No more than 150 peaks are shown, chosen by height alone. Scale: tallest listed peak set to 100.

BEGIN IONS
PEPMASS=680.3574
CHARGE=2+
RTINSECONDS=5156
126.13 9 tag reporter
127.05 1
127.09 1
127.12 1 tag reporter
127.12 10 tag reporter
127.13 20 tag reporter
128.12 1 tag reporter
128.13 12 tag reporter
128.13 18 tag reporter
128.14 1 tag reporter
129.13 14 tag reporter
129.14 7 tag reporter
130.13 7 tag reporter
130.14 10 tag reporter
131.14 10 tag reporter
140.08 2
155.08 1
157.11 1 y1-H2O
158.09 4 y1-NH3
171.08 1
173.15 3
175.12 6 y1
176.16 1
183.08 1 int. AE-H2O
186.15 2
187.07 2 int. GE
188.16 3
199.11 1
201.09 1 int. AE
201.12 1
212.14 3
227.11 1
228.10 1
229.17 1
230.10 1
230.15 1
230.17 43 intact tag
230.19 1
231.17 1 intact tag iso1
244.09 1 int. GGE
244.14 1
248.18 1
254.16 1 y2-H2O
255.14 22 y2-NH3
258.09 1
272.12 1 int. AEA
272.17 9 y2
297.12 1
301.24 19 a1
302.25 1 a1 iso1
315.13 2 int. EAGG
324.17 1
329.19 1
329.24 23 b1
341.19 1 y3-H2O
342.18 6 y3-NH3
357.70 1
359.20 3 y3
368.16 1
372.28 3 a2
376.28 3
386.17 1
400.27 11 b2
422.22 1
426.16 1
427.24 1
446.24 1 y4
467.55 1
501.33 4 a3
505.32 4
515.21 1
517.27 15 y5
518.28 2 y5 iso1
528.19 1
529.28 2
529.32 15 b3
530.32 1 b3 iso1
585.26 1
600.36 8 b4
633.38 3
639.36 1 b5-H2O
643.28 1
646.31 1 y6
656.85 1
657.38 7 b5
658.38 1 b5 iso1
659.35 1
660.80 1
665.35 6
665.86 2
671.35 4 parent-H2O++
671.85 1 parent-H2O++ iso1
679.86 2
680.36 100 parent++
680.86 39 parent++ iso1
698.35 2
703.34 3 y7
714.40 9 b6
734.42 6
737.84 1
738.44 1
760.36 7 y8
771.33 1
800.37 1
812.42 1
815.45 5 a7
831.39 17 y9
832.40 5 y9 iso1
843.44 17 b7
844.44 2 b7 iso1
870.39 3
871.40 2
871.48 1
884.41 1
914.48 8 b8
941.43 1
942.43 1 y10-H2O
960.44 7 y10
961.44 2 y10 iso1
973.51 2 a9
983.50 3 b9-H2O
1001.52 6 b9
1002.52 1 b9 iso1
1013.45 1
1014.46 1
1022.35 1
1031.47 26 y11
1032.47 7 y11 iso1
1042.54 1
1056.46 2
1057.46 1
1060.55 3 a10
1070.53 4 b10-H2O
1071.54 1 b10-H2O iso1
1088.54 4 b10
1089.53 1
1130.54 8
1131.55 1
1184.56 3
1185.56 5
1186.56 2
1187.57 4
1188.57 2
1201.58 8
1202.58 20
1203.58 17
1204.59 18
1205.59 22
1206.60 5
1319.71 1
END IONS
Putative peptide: [TMT6plex]-VAEAGGEASSPR (confidence 0.99)
Precursor error: +0.7 ppm
Intensity explained: 76%
Bond coverage: 11 of 11
Protein's organism: Homo sapiens
Precursor neutral mass: 1358.700 Da
Residues the ladder does not order: none

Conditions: The sample derives from Homo sapiens. Recorded for this sample: material: lung tissue; clinical group: never-smoker lung adenocarcinoma without EGFR or ALK alteration; extract: tryptic peptides, high-pH reversed-phase fraction, global proteome; fraction: 14. The digesting enzyme was trypsin. Tandem mass spectra were obtained on Q Exactive by means of HCD fragmentation.